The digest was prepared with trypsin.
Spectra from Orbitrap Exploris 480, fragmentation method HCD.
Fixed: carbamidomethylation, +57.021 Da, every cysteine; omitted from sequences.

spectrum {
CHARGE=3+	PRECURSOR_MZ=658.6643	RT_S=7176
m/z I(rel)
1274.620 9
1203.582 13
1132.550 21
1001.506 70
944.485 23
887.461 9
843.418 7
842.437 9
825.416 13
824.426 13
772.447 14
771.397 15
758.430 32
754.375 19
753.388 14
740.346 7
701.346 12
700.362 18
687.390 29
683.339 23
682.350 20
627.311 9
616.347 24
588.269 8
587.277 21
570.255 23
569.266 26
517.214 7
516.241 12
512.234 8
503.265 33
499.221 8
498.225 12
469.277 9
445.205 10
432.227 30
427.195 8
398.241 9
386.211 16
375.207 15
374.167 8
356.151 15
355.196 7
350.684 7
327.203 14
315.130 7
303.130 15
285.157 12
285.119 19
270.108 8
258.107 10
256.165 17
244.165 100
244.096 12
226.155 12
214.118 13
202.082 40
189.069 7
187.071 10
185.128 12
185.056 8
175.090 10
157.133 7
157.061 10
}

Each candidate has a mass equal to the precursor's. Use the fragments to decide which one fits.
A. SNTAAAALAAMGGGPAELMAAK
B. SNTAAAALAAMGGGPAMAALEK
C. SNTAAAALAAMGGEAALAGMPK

C
Matched b and y fragment ions: 15 for A, 15 for B and 22 for C.

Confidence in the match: near certain
Fragment matches: internal AL-CO = 157.133, b2-NH3 = 185.056, internal AL = 185.128, internal GE = 187.071, internal MG = 189.069, b2 = 202.082, internal AAA = 214.118, y2-H2O = 226.155, y2 = 244.165, internal AAL = 256.165, internal GEA = 258.107, b3-H2O = 285.119, internal AAAA = 285.157, b3 = 303.130, internal GGEA = 315.130, internal AAAL = 327.203, b4 = 374.167, y3 = 375.207, b5-H2O = 427.195, y4 = 432.227, b5 = 445.205, b6-H2O = 498.225, y5 = 503.265, b6 = 516.241, b7-H2O = 569.266, b7-NH3 = 570.255, b7 = 587.277, y6 = 616.347, b8-H2O = 682.350, b8-NH3 = 683.339, y7 = 687.390, b8 = 700.362, b9-H2O = 753.388, b9-NH3 = 754.375, y8 = 758.430, b9 = 771.397, b10-H2O = 824.426, b10-NH3 = 825.416, b10 = 842.437, y9 = 887.461, y10 = 944.485, y11 = 1001.506, y12 = 1132.550, y13 = 1203.582, y14 = 1274.620